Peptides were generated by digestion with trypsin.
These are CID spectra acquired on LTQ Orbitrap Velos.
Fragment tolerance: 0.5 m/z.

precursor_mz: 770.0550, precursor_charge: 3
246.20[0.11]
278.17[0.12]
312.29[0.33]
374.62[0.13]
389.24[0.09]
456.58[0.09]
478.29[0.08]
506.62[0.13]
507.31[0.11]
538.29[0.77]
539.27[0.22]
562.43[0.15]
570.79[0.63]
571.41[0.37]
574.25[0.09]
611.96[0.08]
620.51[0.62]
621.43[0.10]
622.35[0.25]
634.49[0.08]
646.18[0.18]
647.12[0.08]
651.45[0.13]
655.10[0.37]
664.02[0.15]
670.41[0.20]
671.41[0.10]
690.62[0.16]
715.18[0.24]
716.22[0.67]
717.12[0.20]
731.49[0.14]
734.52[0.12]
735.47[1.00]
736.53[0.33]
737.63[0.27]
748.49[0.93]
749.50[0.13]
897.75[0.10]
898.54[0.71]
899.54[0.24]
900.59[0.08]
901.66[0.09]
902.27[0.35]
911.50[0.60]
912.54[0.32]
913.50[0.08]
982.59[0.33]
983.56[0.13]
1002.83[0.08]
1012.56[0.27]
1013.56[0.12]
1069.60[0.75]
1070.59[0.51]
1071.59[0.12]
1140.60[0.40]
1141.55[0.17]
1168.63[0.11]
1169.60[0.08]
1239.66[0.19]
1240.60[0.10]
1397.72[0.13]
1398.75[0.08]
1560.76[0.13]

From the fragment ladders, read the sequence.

Precursor neutral mass is 2307.143 Da (m/z 770.0550, charge state 3+).

Reading from the C-terminal end, the y series starts at water plus a proton (19.018):
y2 312.29: +293.27 = a gap (could be H + R, in either order)
y4 538.29: +226.00 = a gap (could be E + P, or L/I + L/I, in either order)
y5 651.45: +113.16 = L/I
y6 748.49: +97.04 = P
y7 911.50: +163.01 = Y
y8 982.59: +71.09 = A
y9 1069.60: +87.01 = S
y10 1168.63: +99.03 = V
Gap between the last y ion and the whole peptide (MH+): 1139.52 = an open gap

b series (read from the N-terminus; start 1.007, a proton):
b2 507.31: +506.30 = a gap (could be A + M, or D + S, or T + T, after taking off the terminal +304.21, in either order)
b3 622.35: +115.04 = D
b4 735.47: +113.12 = L/I
b5 898.54: +163.07 = Y
b6 1012.56: +114.02 = N
b7 1140.60: +128.04 = Q
b8 1239.66: +99.06 = V
b10 1397.72: +158.06 = a gap (could be A + S, or G + T, in either order)
b11 1560.76: +163.04 = Y

Combined: [506.30]DLYNQVSAYPL[226.00][293.27]. These steps give only the mass of each gap. Mass does not tell L from I, so L stands for either.

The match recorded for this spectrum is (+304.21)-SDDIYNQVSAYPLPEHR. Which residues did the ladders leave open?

- (+304.21)-SD: calculated 506.264, observed 506.30
- PE: calculated 226.095, observed 226.00
- HR: calculated 293.160, observed 293.27
Peptide mass: 2307.144 Da (calculated).

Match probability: 99%
Peak assignments: [(312.29, "y(2)+"), (456.58, "y(7)++"), (507.31, "b(2)+"), (538.29, "y(4)+"), (539.27, "y(4)+ 13C"), (620.51, "b(8)++"), (622.35, "b(3)+"), (651.45, "y(5)+"), (655.10, "b(9)-H2O++"), (664.02, "b(9)++"), (690.62, "b(10)-H2O++"), (731.49, "y(6)-NH3+"), (735.47, "b(4)+"), (736.53, "b(4)+ 13C"), (748.49, "y(6)+"), (749.50, "y(6)+ 13C"), (898.54, "b(5)+"), (899.54, "b(5)+ 13C"), (901.66, "y(15)++"), (911.50, "y(7)+"), (912.54, "y(7)+ 13C"), (982.59, "y(8)+"), (983.56, "y(8)+ 13C"), (1012.56, "b(6)+"), (1013.56, "b(6)+ 13C"), (1069.60, "y(9)+"), (1070.59, "y(9)+ 13C"), (1140.60, "b(7)+"), (1141.55, "b(7)+ 13C"), (1168.63, "y(10)+"), (1169.60, "y(10)+ 13C"), (1239.66, "b(8)+"), (1240.60, "b(8)+ 13C"), (1397.72, "b(10)+"), (1398.75, "b(10)+ 13C"), (1560.76, "b(11)+")]